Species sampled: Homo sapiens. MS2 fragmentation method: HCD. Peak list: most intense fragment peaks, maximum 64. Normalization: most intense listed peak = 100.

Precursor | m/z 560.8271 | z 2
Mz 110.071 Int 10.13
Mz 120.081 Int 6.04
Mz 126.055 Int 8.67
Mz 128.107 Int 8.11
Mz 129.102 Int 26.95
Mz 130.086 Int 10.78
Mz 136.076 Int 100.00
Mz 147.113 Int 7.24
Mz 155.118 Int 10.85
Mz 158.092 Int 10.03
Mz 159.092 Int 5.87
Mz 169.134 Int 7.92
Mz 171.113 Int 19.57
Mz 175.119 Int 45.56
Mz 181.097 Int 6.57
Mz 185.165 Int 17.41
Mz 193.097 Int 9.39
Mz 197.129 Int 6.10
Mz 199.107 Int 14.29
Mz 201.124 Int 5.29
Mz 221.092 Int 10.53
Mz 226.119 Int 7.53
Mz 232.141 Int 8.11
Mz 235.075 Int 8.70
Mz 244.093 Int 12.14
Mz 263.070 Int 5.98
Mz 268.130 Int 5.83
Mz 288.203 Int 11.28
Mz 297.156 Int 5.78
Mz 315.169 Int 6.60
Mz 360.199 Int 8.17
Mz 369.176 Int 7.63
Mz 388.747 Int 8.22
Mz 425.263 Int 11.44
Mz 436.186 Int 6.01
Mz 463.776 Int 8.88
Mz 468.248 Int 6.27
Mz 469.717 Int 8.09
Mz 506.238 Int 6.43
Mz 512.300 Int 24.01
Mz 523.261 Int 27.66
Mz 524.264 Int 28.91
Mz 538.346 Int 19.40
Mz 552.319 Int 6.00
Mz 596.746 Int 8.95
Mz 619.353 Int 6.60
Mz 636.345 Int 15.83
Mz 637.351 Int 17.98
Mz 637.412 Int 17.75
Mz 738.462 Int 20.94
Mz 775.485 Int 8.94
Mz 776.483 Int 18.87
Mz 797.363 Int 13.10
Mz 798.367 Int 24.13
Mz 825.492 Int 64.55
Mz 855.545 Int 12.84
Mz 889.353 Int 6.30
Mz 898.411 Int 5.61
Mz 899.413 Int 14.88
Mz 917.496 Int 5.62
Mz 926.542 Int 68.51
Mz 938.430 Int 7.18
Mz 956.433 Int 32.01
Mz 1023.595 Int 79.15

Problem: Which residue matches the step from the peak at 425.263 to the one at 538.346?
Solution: Gap: 113.083 | Match: leucine or isoleucine (L/I) | Residue mass: 113.084

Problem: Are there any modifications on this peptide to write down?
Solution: None.

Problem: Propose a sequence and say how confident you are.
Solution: PPTSTVIHIR, secure

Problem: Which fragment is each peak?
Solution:
175.119,y1+ +R
288.203,y2+ +I
425.263,y3+ +H
538.346,y4+ +I
637.412,y5+ +V
738.462,y6+ +T
825.492,y7+ +S
926.542,y8+ +T
463.776,y8++
1023.595,y9+ +P
512.300,y9++
158.092,y1-NH3+
552.319,p-NH3++
110.071,imm. H

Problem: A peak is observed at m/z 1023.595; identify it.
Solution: The peak at m/z 1023.595 comes from y9+, that is, the last 9 residues (PTSTVIHIR), charge 1+.

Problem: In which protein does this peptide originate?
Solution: Interferon-induced transmembrane protein 3 (IFITM3, Q01628), residues 40 to 49; the same sequence is also encoded elsewhere (other genes: 1).

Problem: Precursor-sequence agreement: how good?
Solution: The calculated m/z is 560.8273, so the error is -0.4 ppm.

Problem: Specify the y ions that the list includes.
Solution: y1, y2, y3, y4, y5, y6, y7, y8 and y9.